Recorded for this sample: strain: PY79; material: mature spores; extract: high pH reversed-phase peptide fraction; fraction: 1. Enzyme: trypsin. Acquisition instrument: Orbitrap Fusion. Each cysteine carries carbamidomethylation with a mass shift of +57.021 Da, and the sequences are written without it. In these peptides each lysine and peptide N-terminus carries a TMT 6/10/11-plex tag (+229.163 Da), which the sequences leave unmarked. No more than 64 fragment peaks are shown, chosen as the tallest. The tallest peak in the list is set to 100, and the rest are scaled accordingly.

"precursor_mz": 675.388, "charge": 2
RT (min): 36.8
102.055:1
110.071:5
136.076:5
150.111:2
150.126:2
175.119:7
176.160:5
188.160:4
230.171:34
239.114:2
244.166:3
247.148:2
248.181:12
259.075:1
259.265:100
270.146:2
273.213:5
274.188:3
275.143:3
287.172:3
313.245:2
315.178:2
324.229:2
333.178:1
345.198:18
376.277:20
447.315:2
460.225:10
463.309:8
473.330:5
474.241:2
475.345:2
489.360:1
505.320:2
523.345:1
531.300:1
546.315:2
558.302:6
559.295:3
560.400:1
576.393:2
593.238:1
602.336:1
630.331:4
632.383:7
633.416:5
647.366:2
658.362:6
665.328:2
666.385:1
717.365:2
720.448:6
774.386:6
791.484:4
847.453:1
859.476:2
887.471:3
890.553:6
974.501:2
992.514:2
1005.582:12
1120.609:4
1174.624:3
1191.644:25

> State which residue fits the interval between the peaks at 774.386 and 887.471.
Spacing 113.085 -> leucine or isoleucine (L/I), residue mass 113.084.

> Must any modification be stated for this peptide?
Yes, the peptide bears deamidation on N1.

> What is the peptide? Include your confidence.
N(deam)DVASGISK
ID confidence: very high, 99%

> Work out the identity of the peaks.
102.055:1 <?>
110.071:5 <?>
136.076:5 <?>
150.111:2 <?>
150.126:2 <?>
175.119:7 <?>
176.160:5 <?>
188.160:4 <?>
230.171:34 <tag ion>
239.114:2 <?>
244.166:3 <?>
247.148:2 <?>
248.181:12 <?>
259.075:1 <?>
259.265:100 <?>
270.146:2 <?>
273.213:5 <?>
274.188:3 <?>
275.143:3 <?>
287.172:3 <?>
313.245:2 <?>
315.178:2 <?>
324.229:2 <?>
333.178:1 <?>
345.198:18 <b1>
376.277:20 <y1>
447.315:2 <?>
460.225:10 <b2>
463.309:8 <y2>
473.330:5 <?>
474.241:2 <?>
475.345:2 <?>
489.360:1 <?>
505.320:2 <?>
523.345:1 <?>
531.300:1 <a3>
546.315:2 <?>
558.302:6 <?>
559.295:3 <b3>
560.400:1 <?>
576.393:2 <y3>
593.238:1 <?>
602.336:1 <a4>
630.331:4 <b4>
632.383:7 <?>
633.416:5 <y4>
647.366:2 <?>
658.362:6 <?>
665.328:2 <?>
666.385:1 <prec-H2O^2>
717.365:2 <b5>
720.448:6 <y5>
774.386:6 <b6>
791.484:4 <y6>
847.453:1 <?>
859.476:2 <a7>
887.471:3 <b7>
890.553:6 <y7>
974.501:2 <b8>
992.514:2 <?>
1005.582:12 <y8>
1120.609:4 <?>
1174.624:3 <?>
1191.644:25 <?>

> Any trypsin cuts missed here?
None were missed.

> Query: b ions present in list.
b1, b2, b3, b4, b5, b6, b7 and b8.